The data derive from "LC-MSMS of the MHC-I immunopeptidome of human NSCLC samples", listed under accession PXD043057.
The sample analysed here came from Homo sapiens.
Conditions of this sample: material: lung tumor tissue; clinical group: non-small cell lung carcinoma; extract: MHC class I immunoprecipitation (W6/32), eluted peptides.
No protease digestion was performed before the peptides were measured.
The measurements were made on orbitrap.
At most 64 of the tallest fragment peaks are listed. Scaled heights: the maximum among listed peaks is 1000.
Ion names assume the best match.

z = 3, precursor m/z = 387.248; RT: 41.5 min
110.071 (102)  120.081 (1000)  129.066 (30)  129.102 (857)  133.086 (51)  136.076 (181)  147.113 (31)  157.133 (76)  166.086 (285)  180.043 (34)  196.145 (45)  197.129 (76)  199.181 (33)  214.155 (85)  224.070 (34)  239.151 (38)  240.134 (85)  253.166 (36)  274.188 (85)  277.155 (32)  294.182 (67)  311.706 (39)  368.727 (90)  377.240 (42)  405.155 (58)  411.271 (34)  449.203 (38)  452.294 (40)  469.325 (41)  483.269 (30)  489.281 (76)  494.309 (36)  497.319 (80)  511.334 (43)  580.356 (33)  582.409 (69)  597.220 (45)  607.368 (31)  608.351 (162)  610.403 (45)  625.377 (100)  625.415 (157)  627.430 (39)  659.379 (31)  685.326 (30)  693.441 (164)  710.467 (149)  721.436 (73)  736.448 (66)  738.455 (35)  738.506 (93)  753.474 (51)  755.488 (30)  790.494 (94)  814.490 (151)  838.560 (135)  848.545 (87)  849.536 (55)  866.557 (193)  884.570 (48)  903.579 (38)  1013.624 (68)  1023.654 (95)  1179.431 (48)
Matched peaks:
166.086 → y1 +F
294.182 → y2 +K
790.494 → y6
903.579 → y7 +I
452.294 → y7²⁺
753.474 → b6
377.240 → b6²⁺
866.557 → b7 +I
277.155 → y2-NH3
239.151 → b2-H2O
240.134 → b2-NH3
120.081 → b2-H2O²⁺
311.706 → b5-NH3²⁺
736.448 → b6-NH3
368.727 → b6-NH3²⁺
848.545 → b7-H2O
849.536 → b7-NH3
838.560 → a7
497.319 → int. IIRN
511.334 → int. QIIR
Putative IDs: {"KQIIRNIKF": "firm, 98%"}
Modifications: none | Formula: C54H94N16O12 | Matched intensity: 40% | Cleavages seen: 5 of 8 | Measured neutral mass: 1158.722 Da | Residues whose order the peaks leave open: K1-Q2, I4-N6